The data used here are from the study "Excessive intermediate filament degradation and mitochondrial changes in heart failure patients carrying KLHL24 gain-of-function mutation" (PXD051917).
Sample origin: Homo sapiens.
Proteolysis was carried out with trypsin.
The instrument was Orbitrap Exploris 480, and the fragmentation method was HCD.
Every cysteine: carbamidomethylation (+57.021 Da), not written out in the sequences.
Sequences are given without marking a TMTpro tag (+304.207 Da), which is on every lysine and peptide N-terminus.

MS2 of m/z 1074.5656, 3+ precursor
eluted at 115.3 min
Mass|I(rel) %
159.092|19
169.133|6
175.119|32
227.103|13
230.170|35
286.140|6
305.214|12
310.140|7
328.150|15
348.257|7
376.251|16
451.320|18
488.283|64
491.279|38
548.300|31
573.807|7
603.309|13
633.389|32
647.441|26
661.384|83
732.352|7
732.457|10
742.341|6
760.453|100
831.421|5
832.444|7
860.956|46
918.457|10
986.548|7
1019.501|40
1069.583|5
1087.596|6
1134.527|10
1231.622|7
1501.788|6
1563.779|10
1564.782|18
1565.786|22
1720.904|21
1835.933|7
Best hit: ADGIVPETWIDGPKDTSVEDALER (very strong, 99%)
Mods: only the fixed ones | Formula: C129[13C]14H227N31[15N]4O48 | Calculated mass: 3220.6749 Da | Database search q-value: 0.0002 | Protein: Large ribosomal subunit protein uL24m (MRPL24, Q96A35) | Protein's organism: Homo sapiens | Measured neutral mass: 3220.675 Da | Order not shown by the fragments: P6-E7, W9-I10, P13-K14, A21-E23
Peak identities:
175.12 → y1 +R
488.28 → y4 +ALE
603.31 → y5 +D
732.35 → y6 +E
831.42 → y7 +V
918.46 → y8 +S
1019.50 → y9 +T
1134.53 → y10 +D
832.44 → y12++ +PK
1720.90 → y13 +G
860.96 → y13++
1835.93 → y14 +D
1231.62 → y19++
376.25 → b1 +A
491.28 → b2 +D
548.30 → b3 +G
661.38 → b4 +I
760.45 → b5 +V
986.55 → b7 +PE
1087.60 → b8 +T
1501.79 → b11 +WID
1069.58 → b8-H2O
348.26 → a1
633.39 → a4
732.46 → a5
227.10 → internal PE
286.14 → internal DGI
310.14 → internal PET-H2O
328.15 → internal PET
742.34 → internal PETWID
159.09 → immonium W
305.21 → tag ion